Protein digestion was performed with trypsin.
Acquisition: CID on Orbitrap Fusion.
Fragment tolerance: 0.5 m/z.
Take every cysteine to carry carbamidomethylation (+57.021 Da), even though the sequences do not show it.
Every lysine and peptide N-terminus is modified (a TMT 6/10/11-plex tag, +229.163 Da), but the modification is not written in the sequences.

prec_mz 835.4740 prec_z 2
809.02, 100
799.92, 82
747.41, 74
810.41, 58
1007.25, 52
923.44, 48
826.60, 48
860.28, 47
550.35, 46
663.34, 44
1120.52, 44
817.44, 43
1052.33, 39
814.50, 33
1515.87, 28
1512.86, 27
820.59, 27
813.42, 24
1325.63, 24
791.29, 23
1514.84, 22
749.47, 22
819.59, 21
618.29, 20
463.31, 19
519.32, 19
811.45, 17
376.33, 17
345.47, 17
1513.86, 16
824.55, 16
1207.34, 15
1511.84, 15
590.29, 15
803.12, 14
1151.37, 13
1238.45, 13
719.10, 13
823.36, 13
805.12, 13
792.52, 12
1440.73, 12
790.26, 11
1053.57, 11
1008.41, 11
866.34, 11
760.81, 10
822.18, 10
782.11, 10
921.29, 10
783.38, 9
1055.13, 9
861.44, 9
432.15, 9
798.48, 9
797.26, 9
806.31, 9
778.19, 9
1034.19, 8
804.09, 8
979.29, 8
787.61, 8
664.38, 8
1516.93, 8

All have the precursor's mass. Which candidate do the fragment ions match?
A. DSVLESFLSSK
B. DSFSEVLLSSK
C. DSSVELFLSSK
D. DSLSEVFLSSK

Which one? C, DSSVELFLSSK. Matching b and y ions: 13 for A, 11 for B, 19 for C and 14 for D.

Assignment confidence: very high, 99%
Fragment annotation:
ion	m/z
y1	376.33
b2	432.15
y2	463.31
b3	519.32
y3	550.35
a4	590.29
b4	618.29
y4	663.34
y4 isotope	664.38
b5	747.41
y5	810.41
y5 isotope	811.45
precursor-H2O^2+	826.60
b6	860.28
b6 isotope	861.44
y6	923.44
b7	1007.25
b7 isotope	1008.41
y7	1052.33
b8	1120.52
y8	1151.37
y9	1238.45
y10	1325.63